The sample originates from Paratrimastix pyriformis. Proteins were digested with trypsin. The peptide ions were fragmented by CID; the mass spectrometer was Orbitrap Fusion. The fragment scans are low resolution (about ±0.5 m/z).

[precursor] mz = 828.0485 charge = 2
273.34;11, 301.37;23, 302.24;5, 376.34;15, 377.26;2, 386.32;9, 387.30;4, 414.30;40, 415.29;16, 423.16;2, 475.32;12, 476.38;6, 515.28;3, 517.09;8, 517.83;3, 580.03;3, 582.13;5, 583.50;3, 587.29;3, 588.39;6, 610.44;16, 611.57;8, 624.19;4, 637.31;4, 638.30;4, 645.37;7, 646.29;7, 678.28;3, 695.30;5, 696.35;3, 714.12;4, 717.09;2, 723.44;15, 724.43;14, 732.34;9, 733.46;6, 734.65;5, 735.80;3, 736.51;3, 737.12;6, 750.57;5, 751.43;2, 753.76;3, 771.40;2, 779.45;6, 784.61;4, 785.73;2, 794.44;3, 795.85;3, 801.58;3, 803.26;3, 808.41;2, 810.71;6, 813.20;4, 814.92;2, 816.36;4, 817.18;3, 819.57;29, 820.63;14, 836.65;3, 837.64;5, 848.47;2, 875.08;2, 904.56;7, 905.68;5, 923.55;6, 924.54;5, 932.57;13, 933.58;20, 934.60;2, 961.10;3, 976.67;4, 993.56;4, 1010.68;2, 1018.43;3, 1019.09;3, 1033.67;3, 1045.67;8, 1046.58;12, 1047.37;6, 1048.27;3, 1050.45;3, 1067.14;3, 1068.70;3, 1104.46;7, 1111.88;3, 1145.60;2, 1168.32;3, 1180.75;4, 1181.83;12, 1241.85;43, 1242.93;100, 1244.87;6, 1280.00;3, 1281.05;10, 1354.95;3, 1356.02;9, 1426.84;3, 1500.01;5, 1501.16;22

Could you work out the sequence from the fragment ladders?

A precursor at m/z 828.0485 with charge 2+ means a neutral mass of 1654.082 Da.

y series from the C-terminal end, starting value H2O + H+ (19.018):
y1 376.34: +357.32 = K(+229.16)
y2 475.32: +98.98 = V
y3 588.39: +113.07 = L/I
y4 645.37: +56.98 = G
y5 732.34: +86.97 = S
y6 819.57: +87.23 = S
y7 932.57: +113.00 = L/I
y8 1045.67: +113.10 = L/I
y10 1241.85: +196.18 = a gap that could be P + V
y11 1354.95: +113.10 = L/I
Final y -> MH+: 300.14 = A with the terminal +229.16

The b-ion series, read from the N-terminus, with a start of 1.007 (one proton):
b1 301.37: +300.36 = A with the terminal +229.16
b2 414.30: +112.93 = L/I
b4 610.44: +196.14 = a gap that could be P + V
b5 723.44: +113.00 = L/I
b6 836.65: +113.21 = L/I
b7 923.55: +86.90 = S
b8 1010.68: +87.13 = S
b10 1180.75: +170.07 = a gap that could be A + V, or G + L/I
Subtracting water and the last b ion from MH+: 456.33 = a gap that could be K(+229.16) + V

Result: [TMT6plex]-AL<gap 196.14>LLSSGLVK[TMT6plex], incomplete where a mass is shown. Read L as L or I.

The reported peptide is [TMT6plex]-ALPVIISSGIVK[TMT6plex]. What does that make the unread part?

PV accounts for the 196.14 gap (calc. 196.121).
Its calculated mass is 1654.080 Da, and the precursor gives 1654.082.

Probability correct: 0.99
Explained peaks:
ion	m/z
y10	1241.85
b2	414.30
y6	819.57
b1	301.37
b4	610.44
y1	376.34
b5	723.44
y6 iso1	820.63
y7	932.57
y2	475.32
a1	273.34
a2	386.32
y5	732.34
y8	1045.67
b4 iso1	611.57
y4	645.37
b7	923.55
y3	588.39
b10	1180.75
b6	836.65
y6-H2O	801.58
y11	1354.95
y1 iso1	377.26
b8	1010.68